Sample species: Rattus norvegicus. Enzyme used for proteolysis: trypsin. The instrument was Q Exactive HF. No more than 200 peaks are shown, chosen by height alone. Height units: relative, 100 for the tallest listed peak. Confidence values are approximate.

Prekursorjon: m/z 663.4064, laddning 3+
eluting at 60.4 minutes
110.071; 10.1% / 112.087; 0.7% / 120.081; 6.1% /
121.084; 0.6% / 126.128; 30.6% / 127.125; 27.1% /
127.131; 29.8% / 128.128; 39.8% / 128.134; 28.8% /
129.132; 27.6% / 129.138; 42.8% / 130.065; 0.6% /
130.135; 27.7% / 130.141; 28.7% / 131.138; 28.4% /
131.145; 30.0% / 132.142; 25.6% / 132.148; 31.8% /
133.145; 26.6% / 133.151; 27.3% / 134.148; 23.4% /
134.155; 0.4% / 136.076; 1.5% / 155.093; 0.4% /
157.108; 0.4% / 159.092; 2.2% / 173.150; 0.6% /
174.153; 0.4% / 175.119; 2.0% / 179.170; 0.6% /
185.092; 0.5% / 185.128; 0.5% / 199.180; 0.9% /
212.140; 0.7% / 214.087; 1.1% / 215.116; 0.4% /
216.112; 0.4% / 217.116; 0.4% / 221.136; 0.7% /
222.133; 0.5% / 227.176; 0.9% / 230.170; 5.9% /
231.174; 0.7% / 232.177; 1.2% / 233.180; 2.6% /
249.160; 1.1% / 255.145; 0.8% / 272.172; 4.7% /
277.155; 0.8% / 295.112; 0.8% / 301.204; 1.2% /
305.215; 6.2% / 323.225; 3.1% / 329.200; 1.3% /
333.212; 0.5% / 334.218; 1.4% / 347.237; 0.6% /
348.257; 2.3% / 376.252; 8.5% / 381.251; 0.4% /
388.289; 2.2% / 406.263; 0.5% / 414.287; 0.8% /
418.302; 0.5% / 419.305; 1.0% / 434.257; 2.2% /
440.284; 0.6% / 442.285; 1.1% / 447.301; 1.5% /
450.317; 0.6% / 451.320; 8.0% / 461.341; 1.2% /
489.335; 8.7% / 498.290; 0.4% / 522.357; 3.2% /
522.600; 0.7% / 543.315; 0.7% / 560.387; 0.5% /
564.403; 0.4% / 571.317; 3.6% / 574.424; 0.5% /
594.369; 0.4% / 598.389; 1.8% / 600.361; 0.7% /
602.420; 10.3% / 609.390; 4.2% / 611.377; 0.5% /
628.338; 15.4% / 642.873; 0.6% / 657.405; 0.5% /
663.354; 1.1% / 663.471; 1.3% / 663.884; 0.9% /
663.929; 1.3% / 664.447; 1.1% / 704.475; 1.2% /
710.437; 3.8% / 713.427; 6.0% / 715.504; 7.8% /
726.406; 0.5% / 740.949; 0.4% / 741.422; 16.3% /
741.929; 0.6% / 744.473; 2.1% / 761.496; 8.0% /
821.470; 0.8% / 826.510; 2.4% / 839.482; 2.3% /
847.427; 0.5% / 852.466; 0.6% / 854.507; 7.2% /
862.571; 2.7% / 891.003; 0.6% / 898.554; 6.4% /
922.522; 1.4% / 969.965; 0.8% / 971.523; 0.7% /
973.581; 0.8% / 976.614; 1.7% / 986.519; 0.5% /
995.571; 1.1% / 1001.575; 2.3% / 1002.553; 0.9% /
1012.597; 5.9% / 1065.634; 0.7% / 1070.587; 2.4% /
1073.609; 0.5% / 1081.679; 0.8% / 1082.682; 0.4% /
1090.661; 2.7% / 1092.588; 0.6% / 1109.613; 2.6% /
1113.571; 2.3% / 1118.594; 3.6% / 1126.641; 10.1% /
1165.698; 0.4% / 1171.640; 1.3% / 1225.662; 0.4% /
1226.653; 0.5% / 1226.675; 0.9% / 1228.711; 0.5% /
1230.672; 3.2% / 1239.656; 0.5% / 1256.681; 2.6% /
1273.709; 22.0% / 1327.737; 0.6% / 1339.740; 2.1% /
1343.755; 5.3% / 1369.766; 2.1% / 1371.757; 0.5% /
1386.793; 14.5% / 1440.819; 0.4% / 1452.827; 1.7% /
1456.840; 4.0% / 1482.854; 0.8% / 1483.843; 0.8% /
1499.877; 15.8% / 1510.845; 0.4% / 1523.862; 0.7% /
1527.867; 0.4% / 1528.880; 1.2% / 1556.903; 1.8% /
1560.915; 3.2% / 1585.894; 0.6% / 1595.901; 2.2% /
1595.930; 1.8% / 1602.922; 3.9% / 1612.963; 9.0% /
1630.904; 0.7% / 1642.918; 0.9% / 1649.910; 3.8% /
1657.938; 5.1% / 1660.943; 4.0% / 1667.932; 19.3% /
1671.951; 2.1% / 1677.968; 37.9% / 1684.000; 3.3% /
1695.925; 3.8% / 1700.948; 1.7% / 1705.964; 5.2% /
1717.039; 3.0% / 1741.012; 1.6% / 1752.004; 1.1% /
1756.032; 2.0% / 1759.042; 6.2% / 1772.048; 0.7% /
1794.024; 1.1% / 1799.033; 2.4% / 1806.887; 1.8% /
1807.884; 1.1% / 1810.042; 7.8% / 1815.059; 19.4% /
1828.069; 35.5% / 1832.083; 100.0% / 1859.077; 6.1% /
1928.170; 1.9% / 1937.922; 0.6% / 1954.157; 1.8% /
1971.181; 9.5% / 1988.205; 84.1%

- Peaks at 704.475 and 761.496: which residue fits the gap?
  With a residue mass of 57.021, glycine (G) matches the gap of 57.021.

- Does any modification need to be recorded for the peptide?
  Yes, the following: a TMTpro tag on the N-terminus and a TMTpro tag on K10.

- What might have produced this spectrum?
  (tmtpro)-AILIFNNHGK(tmtpro)PR (99%)

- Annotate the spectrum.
  1988.205 -> precursor; 129.138 -> tag reporter; 128.128 -> tag reporter; 132.148 -> tag reporter; 126.128 -> tag reporter; 131.145 -> tag reporter; 127.131 -> tag reporter; 128.134 -> tag reporter; 130.141 -> tag reporter; 131.138 -> tag reporter; 130.135 -> tag reporter; 129.132 -> tag reporter; 133.151 -> tag reporter; 127.125 -> tag reporter; 133.145 -> tag reporter; 132.142 -> tag reporter; 134.148 -> tag reporter; 1273.709 -> y8; 1499.877 -> y10; 1386.793 -> y9; 602.420 -> b3; 110.071 -> immonium H; 1126.641 -> y7; 1612.963 -> y11; 489.335 -> b2; 376.252 -> b1; 761.496 -> y4; 715.504 -> b4; 898.554 -> y5; 305.215 -> tag ion; 120.081 -> immonium F; 1012.597 -> y6; 272.172 -> y2; 1717.039 -> b10; 862.571 -> b5; 1090.661 -> b7; 1109.613 -> y7-NH3; 1256.681 -> y8-NH3; 348.257 -> a1; 1369.766 -> y9-NH3; 744.473 -> y4-NH3; 175.119 -> y1; 1595.930 -> y11-NH3; 976.614 -> b6; 461.341 -> a2; 704.475 -> y3; 995.571 -> y6-NH3; 1482.854 -> y10-NH3; 255.145 -> y2-NH3; 112.087 -> immonium R-NH3; 642.873 -> b9(2+); 121.084 -> immonium F+i; 657.405 -> precursor-H2O(3+); 574.424 -> a3; 381.251 -> y4(2+); 157.108 -> y1-H2O; 498.290 -> y6-NH3(2+); 134.155 -> tag reporter